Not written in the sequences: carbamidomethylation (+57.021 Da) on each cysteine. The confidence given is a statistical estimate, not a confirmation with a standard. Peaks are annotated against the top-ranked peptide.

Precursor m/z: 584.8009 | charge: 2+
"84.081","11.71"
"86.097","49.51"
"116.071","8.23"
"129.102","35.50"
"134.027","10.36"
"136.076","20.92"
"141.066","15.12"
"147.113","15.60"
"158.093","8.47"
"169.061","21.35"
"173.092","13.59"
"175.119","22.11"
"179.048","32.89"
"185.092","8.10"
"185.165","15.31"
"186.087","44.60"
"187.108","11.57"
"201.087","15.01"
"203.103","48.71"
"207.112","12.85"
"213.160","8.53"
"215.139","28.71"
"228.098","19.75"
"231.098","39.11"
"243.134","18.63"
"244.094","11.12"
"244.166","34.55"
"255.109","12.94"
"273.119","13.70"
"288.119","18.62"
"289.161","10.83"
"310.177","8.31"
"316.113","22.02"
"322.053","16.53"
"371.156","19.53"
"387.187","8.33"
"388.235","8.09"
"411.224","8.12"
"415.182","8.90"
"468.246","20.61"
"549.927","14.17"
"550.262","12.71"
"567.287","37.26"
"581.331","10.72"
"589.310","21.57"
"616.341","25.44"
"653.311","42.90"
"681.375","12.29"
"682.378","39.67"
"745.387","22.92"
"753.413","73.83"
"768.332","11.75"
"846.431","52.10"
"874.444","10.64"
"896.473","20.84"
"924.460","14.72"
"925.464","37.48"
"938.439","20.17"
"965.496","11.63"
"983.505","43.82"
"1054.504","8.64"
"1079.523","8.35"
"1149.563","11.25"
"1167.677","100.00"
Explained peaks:
mz,ion
147.11,y1 +K
310.18,y2 +Y
411.22,y3 +T
468.25,y4 +G
581.33,y5 +L
682.38,y6 +T
753.41,y7 +A
896.47,y8 +E(me)
983.51,y9 +S
186.09,b2 +AN
273.12,b3 +S
129.10,y1-H2O
965.50,y9-H2O
169.06,b2-NH3
255.11,b3-H2O
158.09,a2
84.08,imm K-NH3
86.10,imm L/I
136.08,imm Y
Top hit: ANSE(me)ATLGTYK
Confidence: 90%
Mods: methylation on E4
Molecular formula: C50H81N13O19
Error: +8.6 ppm
Intensity explained: 33%
Order taken from the database: A1-N2

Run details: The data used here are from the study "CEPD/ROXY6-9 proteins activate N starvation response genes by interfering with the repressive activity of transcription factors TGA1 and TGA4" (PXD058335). Organism of origin: Arabidopsis thaliana. Proximity labeling (TurboID) was used to identify proteins near the glutaredoxin-like protein ROXY9/CEPD in Arabidopsis roots, to understand how CEPDs activate nitrogen starvation response genes through TGA1/TGA4 transcription factors. Roots from UBQ10:HA2-TurboID-ROXY9 lines (cepd quadruple mutant background) and a UBQ10:HA2-TurboID control line, grown under full-nutrition or full-to-low nitrogen transfer regimes, were biotin-labeled in 4 independent experiments. enzyme=trypsin. Spectra from Q Exactive HF. Where isotope peaks gave a fragment's charge, it was converted to its singly charged m/z.